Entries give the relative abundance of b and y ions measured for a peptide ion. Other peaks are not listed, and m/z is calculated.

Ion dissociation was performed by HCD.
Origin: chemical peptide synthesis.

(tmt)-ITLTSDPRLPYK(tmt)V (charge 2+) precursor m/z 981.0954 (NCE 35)
343.25 ... 16 "b1"
444.30 ... 11 "b2"
475.34 ... 5 "y2"
551.35 ... 63 "y7^2"
557.39 ... 7 "b3"
658.43 ... 5 "b4"
735.46 ... 10 "y4"
745.47 ... 2 "b5"
848.54 ... 6 "y5"
860.49 ... 71 "b6"
922.56 ... 1 "b12^2"
1101.70 ... 100 "y7"
1113.65 ... 2 "b8"
1404.80 ... 2 "y10"
1618.94 ... 2 "y12"

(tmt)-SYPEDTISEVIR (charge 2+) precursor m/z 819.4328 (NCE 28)
175.12 ... 38 "y1"
317.20 ... 45 "b1"
387.27 ... 21 "y3"
480.27 ... 92 "b2"
603.35 ... 6 "y5"
706.36 ... 16 "b4"
716.43 ... 5 "y6"
817.48 ... 100 "y7"
821.39 ... 86 "b5"
922.44 ... 10 "b6"
932.50 ... 18 "y8"
1035.52 ... 8 "b7"
1061.55 ... 5 "y9"
1122.55 ... 5 "b8"
1158.60 ... 80 "y10"
1251.59 ... 24 "b9"
1321.66 ... 21 "y11"
1350.66 ... 13 "b10"
1463.75 ... 12 "b11"

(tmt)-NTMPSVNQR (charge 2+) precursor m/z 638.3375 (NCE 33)
175.12 ... 48 "y1"
303.18 ... 8 "y2"
344.21 ... 41 "b1"
417.22 ... 3 "y3"
445.26 ... 50 "b2"
516.29 ... 4 "y4"
576.30 ... 100 "b3"
603.32 ... 2 "y5"
700.37 ... 83 "y6"
760.39 ... 43 "b5"
831.41 ... 36 "y7"
859.45 ... 34 "b6"
932.46 ... 45 "y8"
973.50 ... 22 "b7"
1101.56 ... 21 "b8"

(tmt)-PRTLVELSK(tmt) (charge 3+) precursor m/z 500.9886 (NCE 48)
242.17 ... 38 "b2^2"
292.69 ... 30 "b3^2"
327.22 ... 9 "b1"
349.23 ... 22 "b4^2"
376.28 ... 49 "y1"
398.77 ... 15 "b5^2"
463.31 ... 100 "y2"
483.32 ... 6 "b2"
519.83 ... 2 "b7^2"
563.35 ... 1 "b8^2"
576.39 ... 27 "y3"
584.37 ... 4 "b3"
697.46 ... 10 "b4"
705.43 ... 16 "y4"
796.52 ... 5 "b5"
804.50 ... 5 "y5"
917.59 ... 2 "y6"
925.57 ... 16 "b6"
1018.63 ... 1 "y7"
1125.68 ... 1 "b8"

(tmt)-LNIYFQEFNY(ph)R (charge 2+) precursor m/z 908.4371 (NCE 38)
175.12 ... 36 "y1"
343.25 ... 77 "b1"
418.15 ... 7 "y2"
457.30 ... 100 "b2"
532.19 ... 7 "y3"
570.38 ... 61 "b3"
679.26 ... 38 "y4"
733.44 ... 59 "b4"
808.30 ... 5 "y5"
880.51 ... 28 "b5"
1008.57 ... 22 "b6"
1083.43 ... 20 "y7"
1137.61 ... 25 "b7"
1246.49 ... 29 "y8"
1359.58 ... 8 "y9"
1473.62 ... 14 "y10"

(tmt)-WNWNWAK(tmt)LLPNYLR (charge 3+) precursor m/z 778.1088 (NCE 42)
175.12 ... 100 "y1"
288.20 ... 10 "y2"
416.25 ... 46 "b1"
451.27 ... 11 "y3"
530.29 ... 63 "b2"
565.31 ... 6 "y4"
623.40 ... 9 "y8^2"
658.92 ... 10 "y9^2"
662.36 ... 83 "y5"
716.37 ... 22 "b3"
722.90 ... 74 "b7^2"
751.96 ... 7 "y10^2"
775.45 ... 30 "y6"
779.44 ... 33 "b8^2"
808.98 ... 6 "y11^2"
830.41 ... 47 "b4"
835.98 ... 24 "b9^2"
888.53 ... 25 "y7"
902.02 ... 6 "y12^2"
941.53 ... 10 "b11^2"
959.04 ... 10 "y13^2"
1016.49 ... 14 "b5"
1079.60 ... 6 "b13^2"
1087.53 ... 17 "b6"
1245.79 ... 7 "y8"
1316.83 ... 8 "y9"
1502.90 ... 5 "y10"

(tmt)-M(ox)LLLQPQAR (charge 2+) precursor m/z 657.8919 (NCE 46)
175.12 ... 100 "y1"
246.16 ... 18 "y2"
300.17 ... 5 "y5^2"
374.21 ... 4 "y3"
377.21 ... 23 "b1"
471.27 ... 58 "y4"
490.29 ... 20 "b2"
599.33 ... 10 "y5"
603.37 ... 21 "b3"
712.41 ... 19 "y6"
716.46 ... 6 "b4"
825.49 ... 22 "y7"
938.58 ... 25 "y8"

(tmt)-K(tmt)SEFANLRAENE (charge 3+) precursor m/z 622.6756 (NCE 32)
148.06 ... 11 "y1"
262.10 ... 16 "y2"
294.22 ... 26 "b1^2"
337.73 ... 14 "b2^2"
402.26 ... 86 "b3^2"
475.79 ... 36 "b4^2"
511.31 ... 45 "b5^2"
568.33 ... 100 "b6^2"
587.43 ... 4 "b1"
618.28 ... 7 "y5"
624.87 ... 44 "b7^2"
702.92 ... 3 "b8^2"
731.37 ... 8 "y6"
802.96 ... 4 "b10^2"
803.50 ... 7 "b3"
845.41 ... 16 "y7"
859.98 ... 5 "b11^2"
916.45 ... 18 "y8"
1063.52 ... 24 "y9"
1192.56 ... 5 "y10"
1279.59 ... 13 "y11"

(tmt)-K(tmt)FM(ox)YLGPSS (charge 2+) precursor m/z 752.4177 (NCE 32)
193.08 ... 9 "y2"
290.13 ... 76 "y3"
347.16 ... 49 "y4"
460.24 ... 12 "y5"
522.80 ... 58 "b4^2"
579.34 ... 100 "b5^2"
587.43 ... 20 "b1"
607.85 ... 85 "b6^2"
623.30 ... 5 "y6"
656.38 ... 7 "b7^2"
699.90 ... 38 "b8^2"
881.53 ... 7 "b3"
1044.60 ... 12 "b4"
1157.68 ... 15 "b5"
1214.70 ... 17 "b6"

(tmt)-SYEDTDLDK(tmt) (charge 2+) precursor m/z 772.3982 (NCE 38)
317.20 ... 35 "b1"
376.28 ... 100 "y1"
480.27 ... 12 "b2"
491.30 ... 13 "y2"
604.39 ... 25 "y3"
609.31 ... 12 "b3"
719.41 ... 5 "y4"
724.34 ... 29 "b4"
820.46 ... 13 "y5"
825.38 ... 3 "b5"
935.49 ... 5 "y6"
940.41 ... 22 "b6"
1053.49 ... 4 "b7"
1064.53 ... 3 "y7"
1168.52 ... 12 "b8"
1227.59 ... 2 "y8"

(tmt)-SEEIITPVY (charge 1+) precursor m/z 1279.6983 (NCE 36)
317.20 ... 5 "b1"
378.20 ... 2 "y3"
446.24 ... 17 "b2"
575.29 ... 100 "b3"
688.37 ... 60 "b4"
801.46 ... 23 "b5"
902.50 ... 6 "b6"

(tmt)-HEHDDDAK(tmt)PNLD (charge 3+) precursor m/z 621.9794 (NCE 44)
134.04 ... 4 "y1"
247.13 ... 6 "y2"
248.64 ... 4 "b2^2"
317.17 ... 36 "b3^2"
367.23 ... 91 "b1"
374.68 ... 43 "b4^2"
432.20 ... 31 "b5^2"
458.22 ... 9 "y4"
489.71 ... 63 "b6^2"
496.27 ... 100 "b2"
525.23 ... 9 "b7^2"
633.33 ... 11 "b3"
703.86 ... 7 "b8^2"
748.36 ... 9 "b4"
749.35 ... 5 "y11^2"
815.48 ... 5 "y5"
863.38 ... 9 "b5"
978.41 ... 15 "b6"
1049.45 ... 7 "b7"